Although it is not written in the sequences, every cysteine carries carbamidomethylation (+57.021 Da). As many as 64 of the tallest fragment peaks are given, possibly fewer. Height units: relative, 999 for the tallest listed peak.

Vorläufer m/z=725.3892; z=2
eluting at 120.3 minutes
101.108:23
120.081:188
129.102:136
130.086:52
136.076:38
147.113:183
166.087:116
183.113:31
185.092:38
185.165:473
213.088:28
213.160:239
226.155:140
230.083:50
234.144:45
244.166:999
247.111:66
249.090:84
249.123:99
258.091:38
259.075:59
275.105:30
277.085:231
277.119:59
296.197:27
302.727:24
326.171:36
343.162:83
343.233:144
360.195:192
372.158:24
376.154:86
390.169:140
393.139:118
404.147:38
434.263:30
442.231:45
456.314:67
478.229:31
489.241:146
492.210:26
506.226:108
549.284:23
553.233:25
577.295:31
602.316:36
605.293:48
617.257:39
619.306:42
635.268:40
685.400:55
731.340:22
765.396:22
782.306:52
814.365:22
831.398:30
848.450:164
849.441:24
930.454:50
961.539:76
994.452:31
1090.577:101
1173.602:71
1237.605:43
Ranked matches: {"IVM[+15.9949]ELYNDIVPK": 0.99}
Mods: oxidation on M3; Theoretical neutral mass: 1448.7585 Da; Mass error: +3.7 ppm; Explained intensity: 78%; Cleavages seen: 9 of 11; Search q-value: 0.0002
Peak labels: 147.113 (y1), 244.166 (y2), 343.233 (y3), 456.314 (y4), 685.400 (y6), 848.450 (y7), 961.539 (y8), 1090.577 (y9), 1237.605 (y10), 619.306 (y10(2+)), 213.160 (b2), 360.195 (b3), 489.241 (b4), 602.316 (b5), 765.396 (b6), 994.452 (b8), 129.102 (y1-18), 130.086 (y1-17), 226.155 (y2-18), 296.197 (b3-64), 930.454 (b8-64), 185.165 (a2), 247.111 (int(VM[+15.9949])), 249.090 (int(M[+15.9949]E-28)), 259.075 (int(M[+15.9949]E-18)), 277.085 (int(M[+15.9949]E)), 343.162 (int(NDI)), 372.158 (int(M[+15.9949]EL-18)), 376.154 (int(VM[+15.9949]E)), 390.169 (int(M[+15.9949]EL)), 393.139 (int(YND)), 442.231 (int(NDIV)), 506.226 (int(LYND)), 553.233 (int(M[+15.9949]ELY)), 101.108 (imm K), 136.076 (imm Y)

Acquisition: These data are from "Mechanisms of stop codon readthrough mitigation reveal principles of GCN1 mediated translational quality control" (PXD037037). Organisms in this study: Caenorhabditis elegans and Homo sapiens. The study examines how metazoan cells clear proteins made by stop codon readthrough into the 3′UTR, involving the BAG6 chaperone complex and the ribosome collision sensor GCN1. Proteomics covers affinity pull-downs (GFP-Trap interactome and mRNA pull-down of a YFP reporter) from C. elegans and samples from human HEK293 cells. Protease used: trypsin. The measurements used Q Exactive HF as the mass spectrometer and HCD for fragmentation.